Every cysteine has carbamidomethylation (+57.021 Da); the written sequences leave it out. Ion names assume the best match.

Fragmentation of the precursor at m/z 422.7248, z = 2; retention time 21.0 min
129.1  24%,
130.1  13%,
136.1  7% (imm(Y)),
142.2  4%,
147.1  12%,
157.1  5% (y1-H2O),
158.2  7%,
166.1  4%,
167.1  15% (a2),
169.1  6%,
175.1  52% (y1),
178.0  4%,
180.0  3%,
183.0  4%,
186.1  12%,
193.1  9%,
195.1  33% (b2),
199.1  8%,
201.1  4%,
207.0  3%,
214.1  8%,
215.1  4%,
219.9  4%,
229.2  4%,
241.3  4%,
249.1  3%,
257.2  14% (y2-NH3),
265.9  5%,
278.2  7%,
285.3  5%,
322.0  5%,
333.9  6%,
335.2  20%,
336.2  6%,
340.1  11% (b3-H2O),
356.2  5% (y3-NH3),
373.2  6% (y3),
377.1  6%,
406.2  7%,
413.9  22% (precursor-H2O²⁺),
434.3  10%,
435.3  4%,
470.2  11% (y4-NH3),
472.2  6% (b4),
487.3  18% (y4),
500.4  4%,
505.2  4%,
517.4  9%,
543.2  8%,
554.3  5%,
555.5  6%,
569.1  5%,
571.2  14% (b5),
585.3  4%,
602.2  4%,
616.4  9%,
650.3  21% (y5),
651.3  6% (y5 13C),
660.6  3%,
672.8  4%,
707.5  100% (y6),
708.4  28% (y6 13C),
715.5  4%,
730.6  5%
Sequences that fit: {"HGYNVVR": "99%"}
Theoretical neutral mass: 843.4351 Da | Mass error: -0.1 ppm | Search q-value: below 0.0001 | Order taken from the database: none

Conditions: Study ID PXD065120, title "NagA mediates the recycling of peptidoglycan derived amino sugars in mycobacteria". Sampled organism(s): Mycolicibacterium smegmatis. Experimental condition: material: whole cells; medium: Middlebrook 7H9; time: mid-exponential phase (OD600 0.8); genotype: nagA deletion mutant. The peptides result from digestion with trypsin. The instrument in this experiment was Orbitrap Fusion. Expect fragment mass errors of up to 0.5 m/z.